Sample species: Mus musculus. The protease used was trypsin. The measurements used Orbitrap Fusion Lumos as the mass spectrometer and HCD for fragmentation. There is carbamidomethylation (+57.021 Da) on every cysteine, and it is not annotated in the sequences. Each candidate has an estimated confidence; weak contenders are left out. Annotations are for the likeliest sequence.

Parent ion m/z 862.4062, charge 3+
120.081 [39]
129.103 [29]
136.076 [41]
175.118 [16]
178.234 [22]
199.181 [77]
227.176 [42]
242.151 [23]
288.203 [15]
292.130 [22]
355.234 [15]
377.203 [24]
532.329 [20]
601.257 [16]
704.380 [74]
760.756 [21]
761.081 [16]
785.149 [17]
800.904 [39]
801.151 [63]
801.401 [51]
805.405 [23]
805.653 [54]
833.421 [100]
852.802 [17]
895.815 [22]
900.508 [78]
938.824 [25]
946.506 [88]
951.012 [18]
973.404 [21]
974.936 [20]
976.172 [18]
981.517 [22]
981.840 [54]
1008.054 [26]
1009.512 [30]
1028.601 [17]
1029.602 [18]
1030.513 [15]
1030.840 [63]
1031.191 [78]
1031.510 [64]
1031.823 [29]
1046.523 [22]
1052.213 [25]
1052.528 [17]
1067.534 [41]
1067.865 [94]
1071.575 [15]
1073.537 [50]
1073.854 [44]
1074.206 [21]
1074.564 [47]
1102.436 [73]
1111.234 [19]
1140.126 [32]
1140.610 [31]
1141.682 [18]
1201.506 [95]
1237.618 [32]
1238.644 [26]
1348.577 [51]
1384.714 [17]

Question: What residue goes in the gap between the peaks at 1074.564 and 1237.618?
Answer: Gap 163.054: tyrosine (Y), residue mass 163.063.

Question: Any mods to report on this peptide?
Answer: None.

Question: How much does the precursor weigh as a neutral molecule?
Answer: That works out to 2584.197 Da: (m/z − 1.00728) × 3.

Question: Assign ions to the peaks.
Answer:
120.081,imm. F
136.076,imm. Y
175.118,y1
288.203,y2
532.329,y4
601.257,b10++
704.380,y6
833.421,y7
946.506,y8
973.404,b8
1074.564,y9
1102.436,b9
1201.506,b10
1237.618,y10
1348.577,b11

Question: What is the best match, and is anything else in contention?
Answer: DYHIEEGEEVFYQLEGDMLLR
Reliability: 90%
Lower-ranked matches: DYHIEEGEEVFYQLEGDMILR (prob. 10%)
Leucine and isoleucine cannot be told apart here.
Likely also present: ILQM[Oxidation]EEEYIHQLCEDIIQLKPDVVITEK [z=4] - b2 227.176, b3 355.234, y3 377.203, y8 900.508, y9 1028.601, y10 1141.682